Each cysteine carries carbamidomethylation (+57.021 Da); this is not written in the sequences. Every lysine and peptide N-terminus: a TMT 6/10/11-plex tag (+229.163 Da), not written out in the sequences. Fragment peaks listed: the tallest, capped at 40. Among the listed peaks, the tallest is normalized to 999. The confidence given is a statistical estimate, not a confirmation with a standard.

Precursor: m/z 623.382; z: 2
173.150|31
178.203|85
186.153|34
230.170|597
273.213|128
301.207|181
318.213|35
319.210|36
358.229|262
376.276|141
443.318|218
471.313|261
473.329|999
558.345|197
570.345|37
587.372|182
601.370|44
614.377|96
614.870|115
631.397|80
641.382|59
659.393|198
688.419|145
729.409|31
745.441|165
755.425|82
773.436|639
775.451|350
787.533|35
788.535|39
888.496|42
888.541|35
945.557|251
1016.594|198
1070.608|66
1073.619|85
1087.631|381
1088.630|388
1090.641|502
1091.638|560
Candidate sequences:
1. AGISTNPK - 99%
Mods: only the fixed ones
Elemental formula: C49[13C]8H98N12[15N]2O16
Calculated monoisotopic mass: 1244.7494 Da
Matched intensity: 68%
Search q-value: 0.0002
From protein: Thioredoxin reductase 2, mitochondrial (Txnrd2, Q9JLT4)
Organism: Mus musculus
Neutral mass: 1244.749 Da
Stretches of unproven order: none
Peak annotations: 230.170 cleaved tag, 273.213 a1, 301.207 b1, 358.229 b2, 376.276 y1, 443.318 a3, 471.313 b3, 473.329 y2, 558.345 b4, 570.345 y3-NH3, 587.372 y3, 614.377 p-H2O²⁺, 614.870 p-NH3²⁺, 631.397 a5, 641.382 b5-H2O, 659.393 b5, 688.419 y4, 745.441 a6, 755.425 b6-H2O, 773.436 b6, 775.451 y5, 888.541 y6, 945.557 y7

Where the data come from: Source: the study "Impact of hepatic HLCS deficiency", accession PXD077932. organism=Mus musculus. Sample details: run type: fraction series; material: liver; genotype: Hlcs floxed; time: 24 h fasted; tmt mix: eGFP-injected control and iCre-injected Hlcs liver knockout; fraction: 6. Digestion enzyme: trypsin. The spectra come from Orbitrap Fusion Lumos, and fragmentation was by HCD.